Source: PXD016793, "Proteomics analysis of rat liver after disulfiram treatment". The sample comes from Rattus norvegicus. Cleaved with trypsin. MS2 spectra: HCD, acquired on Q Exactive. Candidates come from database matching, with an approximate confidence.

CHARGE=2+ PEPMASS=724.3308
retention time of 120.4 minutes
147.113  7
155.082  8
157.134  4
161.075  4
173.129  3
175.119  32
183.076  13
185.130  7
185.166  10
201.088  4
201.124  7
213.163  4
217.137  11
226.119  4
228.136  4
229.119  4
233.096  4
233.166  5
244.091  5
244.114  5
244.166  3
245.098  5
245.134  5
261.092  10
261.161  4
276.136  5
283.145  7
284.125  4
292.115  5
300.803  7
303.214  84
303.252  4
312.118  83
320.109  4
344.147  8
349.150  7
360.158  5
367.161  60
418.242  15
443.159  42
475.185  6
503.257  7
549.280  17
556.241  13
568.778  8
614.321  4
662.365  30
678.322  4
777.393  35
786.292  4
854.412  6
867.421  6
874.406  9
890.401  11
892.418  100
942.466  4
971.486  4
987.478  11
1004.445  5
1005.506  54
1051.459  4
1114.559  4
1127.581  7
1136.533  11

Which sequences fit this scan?
#1 (-17.03)-QAEMLDDLMDKR - 99%

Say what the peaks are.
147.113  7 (unassigned)
155.082  8 (a2)
157.134  4 (unassigned)
161.075  4 (unassigned)
173.129  3 (unassigned)
175.119  32 (y1)
183.076  13 (b2)
185.130  7 (unassigned)
185.166  10 (unassigned)
201.088  4 (AE internal)
201.124  7 (LD-CO internal)
213.163  4 (unassigned)
217.137  11 (unassigned)
226.119  4 (unassigned)
228.136  4 (unassigned)
229.119  4 (LD internal)
233.096  4 (EM-CO internal)
233.166  5 (unassigned)
244.091  5 (unassigned)
244.114  5 (unassigned)
244.166  3 (unassigned)
245.098  5 (unassigned)
245.134  5 (unassigned)
261.092  10 (EM internal)
261.161  4 (unassigned)
276.136  5 (unassigned)
283.145  7 (unassigned)
284.125  4 (a3)
292.115  5 (unassigned)
300.803  7 (unassigned)
303.214  84 (y2)
303.252  4 (unassigned)
312.118  83 (b3)
320.109  4 (unassigned)
344.147  8 (LDD internal)
349.150  7 (unassigned)
360.158  5 (MLD internal)
367.161  60 (unassigned)
418.242  15 (y3)
443.159  42 (b4)
475.185  6 (MLDD internal)
503.257  7 (y8^2+)
549.280  17 (y4)
556.241  13 (b5)
568.778  8 (y9^2+)
614.321  4 (unassigned)
662.365  30 (y5)
678.322  4 (unassigned)
777.393  35 (y6)
786.292  4 (b7)
854.412  6 (unassigned)
867.421  6 (unassigned)
874.406  9 (y7-H2O)
890.401  11 (unassigned)
892.418  100 (y7)
942.466  4 (unassigned)
971.486  4 (unassigned)
987.478  11 (unassigned)
1004.445  5 (unassigned)
1005.506  54 (y8)
1051.459  4 (unassigned)
1114.559  4 (unassigned)
1127.581  7 (unassigned)
1136.533  11 (y9)

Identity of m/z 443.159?
The peak at m/z 443.159 belongs to b4, i.e. the first 4 residues (QAEM), charge 1+.

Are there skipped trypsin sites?
Total missed: 1 (after K11).

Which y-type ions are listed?
y1, y2, y3, y4, y5, y6, y7, y8 and y9.